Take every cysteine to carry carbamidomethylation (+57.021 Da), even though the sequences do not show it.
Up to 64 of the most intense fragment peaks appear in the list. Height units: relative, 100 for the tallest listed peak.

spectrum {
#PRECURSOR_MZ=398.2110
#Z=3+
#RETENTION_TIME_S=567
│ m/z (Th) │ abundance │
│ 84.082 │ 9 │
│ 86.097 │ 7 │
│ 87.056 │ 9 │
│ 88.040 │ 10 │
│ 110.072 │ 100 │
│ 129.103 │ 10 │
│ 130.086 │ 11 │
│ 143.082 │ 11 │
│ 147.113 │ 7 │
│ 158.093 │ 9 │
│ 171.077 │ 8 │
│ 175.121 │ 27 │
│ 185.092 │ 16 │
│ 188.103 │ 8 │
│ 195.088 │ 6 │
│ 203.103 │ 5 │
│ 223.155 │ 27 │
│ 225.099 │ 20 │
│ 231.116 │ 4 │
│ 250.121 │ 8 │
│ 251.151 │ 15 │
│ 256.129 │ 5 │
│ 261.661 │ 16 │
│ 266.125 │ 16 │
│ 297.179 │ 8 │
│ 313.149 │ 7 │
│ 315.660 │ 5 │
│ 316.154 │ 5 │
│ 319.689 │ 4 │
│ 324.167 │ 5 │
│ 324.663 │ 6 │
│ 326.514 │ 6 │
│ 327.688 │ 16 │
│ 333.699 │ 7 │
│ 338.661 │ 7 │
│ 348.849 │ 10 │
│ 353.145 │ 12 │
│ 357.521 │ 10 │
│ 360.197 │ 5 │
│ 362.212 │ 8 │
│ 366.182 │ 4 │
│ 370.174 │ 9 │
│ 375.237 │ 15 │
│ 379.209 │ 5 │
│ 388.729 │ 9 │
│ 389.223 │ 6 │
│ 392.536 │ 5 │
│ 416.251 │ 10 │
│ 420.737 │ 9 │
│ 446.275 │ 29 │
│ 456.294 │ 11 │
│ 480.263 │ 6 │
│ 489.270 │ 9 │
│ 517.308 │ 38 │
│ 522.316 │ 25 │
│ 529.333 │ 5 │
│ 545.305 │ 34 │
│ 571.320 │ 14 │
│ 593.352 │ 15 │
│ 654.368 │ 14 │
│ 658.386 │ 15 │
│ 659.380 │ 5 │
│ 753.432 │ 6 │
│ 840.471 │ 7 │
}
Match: NTHSVHAASLR [99%]
Modified residues: none | Formula: C49H81N19O16 | Explained intensity: 46% | Protein match: Dihydroxy-acid dehydratase (ilvD, Q0RAS3) | Organism: Frankia alni | Neutral mass: 1191.611 Da
Labelled peaks: 175.121: y1 +R; 375.237: y3 +SL; 446.275: y4 +A; 517.308: y5 +A; 654.368: y6 +H; 327.688: y6^2; 753.432: y7 +V; 840.471: y8 +S; 420.737: y8^2; 489.270: y9^2 +H; 326.514: y9^3; 360.197: y10^3 +T; 338.661: b6^2; 158.093: y1-NH3; 480.263: y9-H2O^2; 87.056: a1; 188.103: a2; 392.536: parent-NH3^3; 143.082: internal-AA; 225.099: internal-HS; 324.167: internal-HSV; 86.097: imm. L/I; 110.072: imm. H
Probable co-eluting peptide: AGHIPTAK (2+), giving 147.113: y1; 266.125: b3; 379.209: b4; 416.251: y4; 529.333: y5

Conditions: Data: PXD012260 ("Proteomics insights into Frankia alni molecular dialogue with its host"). Source species: Frankia alni ACN14a. Sample details: strain: ACN14a. Protease: trypsin. Instrument | Q Exactive.